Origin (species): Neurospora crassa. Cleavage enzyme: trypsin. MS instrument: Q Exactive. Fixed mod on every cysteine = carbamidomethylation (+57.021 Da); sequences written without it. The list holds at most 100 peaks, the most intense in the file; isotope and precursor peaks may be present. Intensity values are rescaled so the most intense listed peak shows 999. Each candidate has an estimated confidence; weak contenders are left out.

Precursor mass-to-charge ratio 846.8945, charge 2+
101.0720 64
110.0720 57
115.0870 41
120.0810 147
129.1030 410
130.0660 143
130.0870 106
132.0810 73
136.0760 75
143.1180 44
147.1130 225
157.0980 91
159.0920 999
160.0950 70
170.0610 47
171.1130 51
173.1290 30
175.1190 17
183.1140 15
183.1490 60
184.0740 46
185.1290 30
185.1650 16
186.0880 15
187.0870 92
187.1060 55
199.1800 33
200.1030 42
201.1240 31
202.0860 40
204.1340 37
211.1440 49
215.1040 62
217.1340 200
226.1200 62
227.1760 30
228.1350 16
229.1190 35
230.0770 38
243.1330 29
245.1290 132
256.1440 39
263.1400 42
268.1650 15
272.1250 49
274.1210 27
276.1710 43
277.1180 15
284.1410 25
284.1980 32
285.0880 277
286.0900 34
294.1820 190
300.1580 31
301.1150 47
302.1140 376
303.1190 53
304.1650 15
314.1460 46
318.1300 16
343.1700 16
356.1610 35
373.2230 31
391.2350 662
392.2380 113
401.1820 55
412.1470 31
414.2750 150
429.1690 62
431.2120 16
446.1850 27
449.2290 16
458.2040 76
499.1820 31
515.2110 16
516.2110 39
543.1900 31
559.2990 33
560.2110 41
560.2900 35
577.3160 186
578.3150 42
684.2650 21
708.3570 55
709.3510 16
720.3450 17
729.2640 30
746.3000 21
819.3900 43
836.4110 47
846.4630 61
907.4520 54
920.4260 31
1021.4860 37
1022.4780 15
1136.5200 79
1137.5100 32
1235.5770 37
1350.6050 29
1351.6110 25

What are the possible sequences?
1. GVWDVDNAQMWPFK (99%)

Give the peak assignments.
101.0720 immonium Q | 120.0810 immonium F | 129.1030 a2 | 130.0870 y1-17 | 147.1130 y1 | 157.0980 b2 | 159.0920 immonium W | 160.0950 immonium W 13C | 186.0880 internal NA | 187.1060 internal DV-28 | 200.1030 internal AQ | 215.1040 internal DV | 217.1340 internal PF-28 | 230.0770 internal DN | 245.1290 internal PF | 256.1440 internal WP-28 | 274.1210 internal WD-28 | 276.1710 y2-18 | 284.1410 internal WP | 294.1820 y2 | 301.1150 internal DNA | 302.1140 internal WD | 303.1190 internal WD 13C | 314.1460 internal NAQ | 318.1300 internal MW | 343.1700 b3 | 373.2230 y3-18 | 391.2350 y3 | 392.2380 y3 13C | 401.1820 internal VWD | 446.1850 internal QMW | 458.2040 b4 | 516.2110 internal WDVD | 560.2900 y4-17 | 577.3160 y4 | 578.3150 y4 13C | 708.3570 y5 | 819.3900 y6-17 | 836.4110 y6 | 907.4520 y7 | 1021.4860 y8 | 1136.5200 y9 | 1235.5770 y10 | 1350.6050 y11 | 1351.6110 y11 13C

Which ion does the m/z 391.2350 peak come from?
The peak at m/z 391.2350 is assigned to y3, which represents the last 3 residues (PFK), charge 1+.

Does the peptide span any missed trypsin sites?
The peptide contains none.

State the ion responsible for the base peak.
The ion immonium W gives the peak at m/z 159.0920; it corresponds to the immonium ion of tryptophan.